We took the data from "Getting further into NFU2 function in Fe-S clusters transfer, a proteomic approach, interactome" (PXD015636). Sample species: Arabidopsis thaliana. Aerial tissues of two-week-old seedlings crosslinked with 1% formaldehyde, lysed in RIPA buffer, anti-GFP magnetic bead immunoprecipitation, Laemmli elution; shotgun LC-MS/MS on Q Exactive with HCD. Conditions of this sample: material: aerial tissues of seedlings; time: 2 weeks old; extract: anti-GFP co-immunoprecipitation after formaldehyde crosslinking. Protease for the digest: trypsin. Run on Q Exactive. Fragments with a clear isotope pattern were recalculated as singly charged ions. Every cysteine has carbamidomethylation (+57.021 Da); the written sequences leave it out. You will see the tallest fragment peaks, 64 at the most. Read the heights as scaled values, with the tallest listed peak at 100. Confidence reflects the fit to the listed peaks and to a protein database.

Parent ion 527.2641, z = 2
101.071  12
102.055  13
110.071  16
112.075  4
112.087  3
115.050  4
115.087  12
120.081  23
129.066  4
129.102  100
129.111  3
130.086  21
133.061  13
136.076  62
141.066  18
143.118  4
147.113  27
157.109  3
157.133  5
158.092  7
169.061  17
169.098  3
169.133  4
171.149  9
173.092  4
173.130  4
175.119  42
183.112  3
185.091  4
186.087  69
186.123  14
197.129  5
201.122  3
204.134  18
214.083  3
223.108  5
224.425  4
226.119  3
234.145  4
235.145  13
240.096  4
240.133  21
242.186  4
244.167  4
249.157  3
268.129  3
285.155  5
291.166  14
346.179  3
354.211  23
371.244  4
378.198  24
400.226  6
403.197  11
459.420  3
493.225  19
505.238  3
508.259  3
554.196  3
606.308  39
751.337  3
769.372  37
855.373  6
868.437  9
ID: ANVYLDSSGK
Certainty: 99%
Calculated monoisotopic mass: 1052.5138 Da | Precursor mass error: -0.2 ppm | Intensity explained: 58% | Bonds covered: 8 of 9 | Measured neutral mass: 1052.514 Da | Residues the ladder does not order: A1-N2
Identified fragments:
y1-H2O: 129.10
y1-NH3: 130.09
Y immonium: 136.08
y1: 147.11
a2: 158.09
b2-NH3: 169.06
b2: 186.09
y2-H2O: 186.12
y2: 204.13
b3-NH3: 268.13
b3: 285.16
y3: 291.17
y4: 378.20
y5: 493.23
y6: 606.31
y7: 769.37
y8: 868.44